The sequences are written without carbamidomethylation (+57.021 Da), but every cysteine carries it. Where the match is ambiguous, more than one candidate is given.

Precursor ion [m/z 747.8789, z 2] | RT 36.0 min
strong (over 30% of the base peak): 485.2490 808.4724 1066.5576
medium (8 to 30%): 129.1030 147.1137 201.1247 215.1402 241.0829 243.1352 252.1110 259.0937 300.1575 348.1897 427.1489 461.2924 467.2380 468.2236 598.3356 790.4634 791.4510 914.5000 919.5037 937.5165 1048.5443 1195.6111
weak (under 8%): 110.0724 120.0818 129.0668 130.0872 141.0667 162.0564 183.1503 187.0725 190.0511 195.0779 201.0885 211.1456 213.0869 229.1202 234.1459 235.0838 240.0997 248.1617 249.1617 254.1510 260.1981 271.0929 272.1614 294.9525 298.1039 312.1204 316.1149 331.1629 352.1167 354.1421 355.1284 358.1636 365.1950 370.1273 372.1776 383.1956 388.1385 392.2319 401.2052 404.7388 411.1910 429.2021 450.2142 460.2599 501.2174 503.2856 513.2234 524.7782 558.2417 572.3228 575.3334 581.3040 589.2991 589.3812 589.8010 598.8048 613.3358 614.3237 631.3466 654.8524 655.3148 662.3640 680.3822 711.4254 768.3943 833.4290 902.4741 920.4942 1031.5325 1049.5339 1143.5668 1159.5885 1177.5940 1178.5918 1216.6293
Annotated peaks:
147.1137  y1
234.1459  y2
348.1897  y3
485.2490  y4
598.3356  y5
711.4254  y6
808.4724  y7
404.7388  y7^2
937.5165  y8
1066.5576  y9
1195.6111  y10
654.8524  y11^2
187.0725  b2
300.1575  b3
429.2021  b4
558.2417  b5
129.1030  y1-H2O
130.0872  y1-NH3
331.1629  y3-NH3
467.2380  y4-H2O
468.2236  y4-NH3
581.3040  y5-NH3
790.4634  y7-H2O
791.4510  y7-NH3
919.5037  y8-H2O
920.4942  y8-NH3
460.2599  y8-H2O^2
1048.5443  y9-H2O
1049.5339  y9-NH3
524.7782  y9-H2O^2
1177.5940  y10-H2O
589.2991  y10-H2O^2
411.1910  b4-H2O
272.1614  a3
401.2052  a4
183.1503  internal PL-CO
201.1247  internal DL-CO
211.1456  internal PL
215.1402  internal LE-CO
229.1202  internal DL
241.0829  internal EE-H2O
243.1352  internal LE
252.1110  internal HN
259.0937  internal EE
358.1636  internal DLE
365.1950  internal LHN
370.1273  internal EEE-H2O
372.1776  internal LEE
388.1385  internal EEE
461.2924  internal PLLH
575.3334  internal PLLHN
662.3640  internal PLLHNS
110.0724  H immonium
589.8010  y10-H2O^2 isotope
Sequence: ADLEEEPLLHNSK (confidence 0.99)
Modified residues: none
Elemental formula: C64H103N17O24
Monoisotopic mass: 1493.7362 Da
Share of listed intensity explained: 77%
Cleavages seen: 11 of 12
Neutral mass: 1493.743 Da
Order not shown by the fragments: A1-D2

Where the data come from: organism=Homo sapiens. The sample was digested using trypsin. The technique used to fragment the peptides was HCD.